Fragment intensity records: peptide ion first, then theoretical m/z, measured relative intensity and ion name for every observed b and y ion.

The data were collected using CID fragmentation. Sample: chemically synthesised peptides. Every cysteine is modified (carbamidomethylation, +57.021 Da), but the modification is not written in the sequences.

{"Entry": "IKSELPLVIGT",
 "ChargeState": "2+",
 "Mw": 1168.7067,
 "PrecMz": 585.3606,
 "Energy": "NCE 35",
 "msms": [[177.087,55,"y2"],[242.186,55,"b2"],[290.171,139,"y3"],[389.239,55,"y4"],[440.779,166,"b8^2"],[458.261,250,"b4"],[497.321,250,"b9^2"],[525.832,250,"b10^2"],[571.345,999,"b5"],[599.376,860,"y6"],[668.398,28,"b6"],[712.460,83,"y7"],[781.482,111,"b7"],[880.550,860,"b8"],[928.535,83,"y9"],[993.634,500,"b9"],[1050.656,83,"b10"]]}

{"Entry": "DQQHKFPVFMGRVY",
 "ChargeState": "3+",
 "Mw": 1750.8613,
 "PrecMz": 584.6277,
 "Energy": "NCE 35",
 "msms": [[182.081,20,"y1"],[244.093,60,"b2"],[313.160,20,"y5^2"],[372.151,20,"b3"],[386.694,60,"y6^2"],[392.690,90,"b6^2"],[437.251,20,"y3"],[441.217,90,"b7^2"],[484.755,210,"y8^2"],[490.751,360,"b8^2"],[494.272,390,"y4"],[509.210,70,"b4"],[558.289,50,"y9^2"],[564.285,110,"b9^2"],[622.336,70,"y10^2"],[625.313,420,"y5"],[629.805,90,"b10^2"],[637.305,90,"b5"],[658.316,20,"b11^2"],[690.866,120,"y11^2"],[736.367,30,"b12^2"],[754.895,80,"y12^2"],[772.381,999,"y6"],[784.374,240,"b6"],[785.901,200,"b13^2"],[871.449,100,"y7"],[968.502,130,"y8"],[980.495,50,"b8"],[1115.571,30,"y9"]]}

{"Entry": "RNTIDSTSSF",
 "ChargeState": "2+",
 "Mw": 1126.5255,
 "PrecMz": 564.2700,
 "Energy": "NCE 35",
 "msms": [[166.086,213,"y1"],[253.118,606,"y2"],[271.151,22,"b2"],[340.150,236,"y3"],[344.175,11,"b6^2"],[372.199,56,"b3"],[394.698,101,"b7^2"],[438.215,22,"b8^2"],[441.198,247,"y4"],[481.731,236,"b9^2"],[485.283,573,"b4"],[528.230,348,"y5"],[600.310,348,"b5"],[643.257,337,"y6"],[687.342,247,"b6"],[756.341,34,"y7"],[788.390,763,"b7"],[857.389,202,"y8"],[875.422,999,"b8"],[962.454,842,"b9"]]}

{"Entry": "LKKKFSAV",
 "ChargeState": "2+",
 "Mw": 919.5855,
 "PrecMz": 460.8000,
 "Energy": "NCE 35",
 "msms": [[189.123,40,"y2"],[242.186,210,"b2"],[276.155,20,"y3"],[366.742,30,"b6^2"],[370.281,50,"b3"],[402.261,609,"b7^2"],[404.258,340,"y7^2"],[423.224,40,"y4"],[498.376,40,"b4"],[551.319,220,"y5"],[645.445,40,"b5"],[679.414,999,"y6"],[732.477,30,"b6"],[803.514,40,"b7"],[807.509,40,"y7"]]}

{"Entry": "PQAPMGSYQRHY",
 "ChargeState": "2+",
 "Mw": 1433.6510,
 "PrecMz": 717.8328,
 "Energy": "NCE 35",
 "msms": [[226.119,130,"b2"],[297.156,260,"b3"],[319.140,50,"y2"],[455.712,20,"y7^2"],[475.241,70,"y3"],[521.232,20,"y8^2"],[525.249,40,"b5"],[558.766,20,"b10^2"],[569.759,280,"y9^2"],[582.270,30,"b6"],[603.300,60,"y4"],[605.277,609,"y10^2"],[627.296,500,"b11^2"],[669.302,80,"b7"],[766.363,80,"y5"],[832.366,20,"b8"],[853.395,70,"y6"],[910.417,170,"y7"],[960.424,30,"b9"],[1041.457,60,"y8"],[1116.526,100,"b10"],[1138.510,999,"y9"],[1209.547,340,"y10"]]}

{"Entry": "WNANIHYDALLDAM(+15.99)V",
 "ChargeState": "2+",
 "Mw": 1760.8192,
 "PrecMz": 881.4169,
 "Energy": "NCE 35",
 "msms": [[265.122,80,"y2"],[301.130,30,"b2"],[336.159,120,"y3"],[372.167,20,"b3"],[451.186,160,"y4"],[486.210,20,"b4"],[564.270,220,"y5"],[582.274,50,"y10^2"],[599.294,110,"b5"],[656.328,30,"b11^2"],[677.354,120,"y6"],[695.837,20,"y12^2"],[713.841,80,"b12^2"],[731.356,20,"y13^2"],[736.353,140,"b6"],[748.391,120,"y7"],[749.360,360,"b13^2"],[788.377,20,"y14^2"],[822.877,949,"b14^2"],[863.418,350,"y8"],[899.416,100,"b7"],[1014.443,170,"b8"],[1026.481,80,"y9"],[1085.480,220,"b9"],[1163.540,180,"y10"],[1198.564,639,"b10"],[1276.624,40,"y11"],[1311.648,999,"b11"],[1390.667,50,"y12"],[1426.675,380,"b12"],[1461.704,70,"y13"],[1497.712,460,"b13"]]}

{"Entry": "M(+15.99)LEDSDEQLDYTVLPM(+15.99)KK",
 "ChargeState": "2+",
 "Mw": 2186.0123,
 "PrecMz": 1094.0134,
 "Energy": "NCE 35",
 "msms": [[505.196,166,"b4"],[519.296,999,"y4"],[632.380,583,"y5"],[707.255,166,"b6"],[731.448,166,"y6"],[832.496,333,"y7"],[836.298,166,"b7"],[841.919,333,"y14^2"],[899.432,250,"y15^2"],[964.356,416,"b8"],[995.559,999,"y8"],[1020.496,83,"y17^2"],[1077.440,250,"b9"],[1110.586,333,"y9"],[1192.467,583,"b10"],[1223.670,250,"y10"],[1351.729,166,"y11"],[1355.531,166,"b11"],[1456.578,83,"b12"],[1480.772,416,"y12"],[1555.647,166,"b13"],[1668.731,416,"b14"],[1682.831,250,"y14"],[1797.858,83,"y15"]]}

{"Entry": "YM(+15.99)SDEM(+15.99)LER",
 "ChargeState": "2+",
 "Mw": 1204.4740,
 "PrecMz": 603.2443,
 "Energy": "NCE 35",
 "msms": [[175.119,20,"y1"],[304.162,40,"y2"],[311.106,200,"b2"],[398.138,30,"b3"],[417.246,40,"y3"],[513.165,70,"b4"],[521.713,100,"y8^2"],[564.281,50,"y4"],[642.208,20,"b5"],[693.324,80,"y5"],[808.351,100,"y6"],[895.383,999,"y7"],[902.327,20,"b7"],[1031.370,30,"b8"],[1042.418,20,"y8"]]}

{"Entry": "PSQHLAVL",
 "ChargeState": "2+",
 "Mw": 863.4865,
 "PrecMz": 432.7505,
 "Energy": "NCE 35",
 "msms": [[132.102,50,"y1"],[185.092,40,"b2"],[231.170,250,"y2"],[282.150,70,"b5^2"],[302.207,40,"y3"],[313.151,10,"b3"],[317.669,679,"b6^2"],[367.203,999,"b7^2"],[415.292,130,"y4"],[450.210,90,"b4"],[552.350,20,"y5"],[563.294,190,"b5"],[634.331,579,"b6"],[680.409,20,"y6"],[733.399,300,"b7"],[767.441,30,"y7"]]}

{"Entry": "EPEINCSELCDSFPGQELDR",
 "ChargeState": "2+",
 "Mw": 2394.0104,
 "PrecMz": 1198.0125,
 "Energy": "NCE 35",
 "msms": [[403.230,20,"y3"],[532.273,40,"y4"],[660.331,10,"y5"],[717.353,40,"y6"],[814.405,999,"y7"],[906.880,20,"y15^2"],[959.378,20,"b8"],[961.474,130,"y8"],[963.901,30,"y16^2"],[1020.443,20,"y17^2"],[1048.506,140,"y9"],[1072.462,20,"b9"],[1133.491,20,"y19^2"],[1163.533,130,"y10"],[1323.563,190,"y11"],[1347.519,40,"b11"],[1434.551,20,"b12"],[1436.647,140,"y12"],[1565.690,50,"y13"],[1581.620,100,"b13"],[1652.722,60,"y14"],[1812.753,40,"y15"],[1926.796,40,"y16"]]}

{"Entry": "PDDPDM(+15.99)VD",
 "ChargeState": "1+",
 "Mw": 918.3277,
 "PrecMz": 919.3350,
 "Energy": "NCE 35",
 "msms": [[328.114,30,"b3"],[380.149,20,"y3"],[540.194,140,"b5"],[592.228,330,"y5"],[687.229,190,"b6"],[707.255,110,"y6"],[786.297,999,"b7"],[822.282,10,"y7"]]}